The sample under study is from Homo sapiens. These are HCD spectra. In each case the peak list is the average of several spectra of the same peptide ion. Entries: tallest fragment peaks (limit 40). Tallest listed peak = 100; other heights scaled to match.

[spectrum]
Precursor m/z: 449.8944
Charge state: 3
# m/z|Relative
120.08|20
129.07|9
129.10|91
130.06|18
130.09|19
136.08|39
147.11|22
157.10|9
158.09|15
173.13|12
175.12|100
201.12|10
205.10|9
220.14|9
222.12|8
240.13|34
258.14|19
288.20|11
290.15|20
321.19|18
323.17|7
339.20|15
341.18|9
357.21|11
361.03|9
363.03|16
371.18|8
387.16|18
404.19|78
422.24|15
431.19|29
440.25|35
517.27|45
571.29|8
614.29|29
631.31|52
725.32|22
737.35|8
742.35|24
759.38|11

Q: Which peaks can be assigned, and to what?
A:
175.12	y_1
290.15	y_2
404.19	y_3
517.27	y_4
631.31	y_5
759.38	y_6
258.14	b_2
357.21	b_3
158.09	y_1-NH3
387.16	y_3-NH3
614.29	y_5-NH3
742.35	y_6-NH3
240.13	b_2-H2O
339.20	b_3-H2O
440.25	b_4-H2O
571.29	b_5-H2O
173.13	VT-CO internal
201.12	VT internal

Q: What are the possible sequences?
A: EKVTMQNLNDR
Match confidence: near certain

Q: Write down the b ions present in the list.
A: b2 and b3.

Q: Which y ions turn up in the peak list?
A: y1, y2, y3, y4, y5 and y6.

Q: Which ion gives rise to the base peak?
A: m/z 175.12: y_1, the last residue (R), charge 1+.

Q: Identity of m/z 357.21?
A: Assignment for m/z 357.21: b_3, i.e. the first 3 residues (EKV), charge 1+.